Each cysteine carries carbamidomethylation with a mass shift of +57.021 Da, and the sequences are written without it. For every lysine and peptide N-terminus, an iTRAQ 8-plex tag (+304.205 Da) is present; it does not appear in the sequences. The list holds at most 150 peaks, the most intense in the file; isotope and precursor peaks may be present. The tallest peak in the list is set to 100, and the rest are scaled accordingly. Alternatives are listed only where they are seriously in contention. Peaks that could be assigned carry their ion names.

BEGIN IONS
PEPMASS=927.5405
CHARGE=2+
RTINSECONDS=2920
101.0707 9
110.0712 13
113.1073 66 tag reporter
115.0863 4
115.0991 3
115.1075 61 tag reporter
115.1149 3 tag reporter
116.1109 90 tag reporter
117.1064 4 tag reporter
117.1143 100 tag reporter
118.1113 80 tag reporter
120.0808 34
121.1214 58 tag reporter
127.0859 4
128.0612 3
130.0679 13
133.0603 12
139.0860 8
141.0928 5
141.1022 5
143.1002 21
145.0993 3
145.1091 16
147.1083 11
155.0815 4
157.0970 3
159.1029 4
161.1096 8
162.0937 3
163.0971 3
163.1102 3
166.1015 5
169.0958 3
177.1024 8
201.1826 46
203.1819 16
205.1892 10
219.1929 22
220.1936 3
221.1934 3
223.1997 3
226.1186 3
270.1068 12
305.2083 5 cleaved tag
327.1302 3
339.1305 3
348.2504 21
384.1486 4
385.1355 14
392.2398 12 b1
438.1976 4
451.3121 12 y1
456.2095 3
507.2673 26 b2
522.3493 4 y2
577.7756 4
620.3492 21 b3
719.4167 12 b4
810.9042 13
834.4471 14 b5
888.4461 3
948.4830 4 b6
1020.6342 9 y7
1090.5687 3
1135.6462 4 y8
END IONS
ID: SDLVN(+0.98)NLGTIAK (secure, 99%)
Elemental formula: C67[13C]14H140N20[15N]2O26
Calculated mass: 1853.0720 Da
Error: -3.0 ppm
Matched intensity: 59%
Cleavages seen: 8 of 11
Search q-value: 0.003
Organism: Drosophila melanogaster
Measured neutral mass: 1853.066 Da

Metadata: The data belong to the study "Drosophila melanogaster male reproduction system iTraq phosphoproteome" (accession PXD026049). The sample material stems from Drosophila melanogaster. Male reproductive systems (testis, accessory gland, ejaculatory duct and bulb) dissected; proteins extracted, digested, iTRAQ-labelled, phosphopeptides enriched with TiO2; LC-MS/MS on Q Exactive HF. The sample: material: male reproductive system (testis, accessory gland, ejaculatory duct, ejaculatory bulb); extract: TiO2 phosphopeptide enrichment; mixed conditions: Wolbachia wMel-infected and uninfected males, 3 replicates each. Enzyme: trypsin. Mass spectrometer Q Exactive HF, fragmentation HCD.